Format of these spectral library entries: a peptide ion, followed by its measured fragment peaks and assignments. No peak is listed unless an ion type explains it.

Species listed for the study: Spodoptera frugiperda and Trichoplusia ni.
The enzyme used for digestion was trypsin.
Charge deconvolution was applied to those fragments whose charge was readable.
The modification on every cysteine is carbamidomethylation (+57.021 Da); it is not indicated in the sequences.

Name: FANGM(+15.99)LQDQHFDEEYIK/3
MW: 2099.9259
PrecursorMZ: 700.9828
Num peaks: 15
120.08 999 immonium F
129.10 186 y1-H2O
130.09 151 y1-NH3
136.08 156 immonium Y
147.11 271 y1
191.12 432 a2
219.11 238 b2
260.20 83 y2
423.26 66 y3
662.29 65 y10^2
681.34 114 y5
884.89 83 y14^2
933.40 68 y15-NH3^2
943.44 190 y7
1080.49 86 y8
Reliability: very strong, 99%

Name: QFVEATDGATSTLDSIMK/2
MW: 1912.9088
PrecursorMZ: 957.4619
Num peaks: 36
147.11 93 y1
229.12 307 int(VE)
248.14 769 a2
258.12 343 b2-H2O
259.11 129 b2-NH3
276.13 666 b2
278.15 313 y2
300.15 109 int(VEA)
357.19 212 b3-H2O
358.18 547 b3-NH3
375.20 570 b3
391.24 96 y3
478.27 485 y4
486.23 202 b4-H2O
487.22 277 b4-NH3
504.24 144 b4
557.27 106 b5-H2O
558.26 90 b5-NH3
593.30 301 y5
706.38 212 y6
773.35 128 b7-H2O
807.43 186 y7
830.36 142 b8-H2O
894.46 302 y8
901.40 98 b9-H2O
948.46 188 parent-H2O^2
995.51 670 y9
1066.54 201 y10
1123.57 974 y11
1238.59 823 y12
1321.63 104 b13
1339.64 999 y13
1410.68 864 y14
1521.71 137 y15-H2O
1539.72 781 y15
1638.79 335 y16
Reliability: very strong, 99%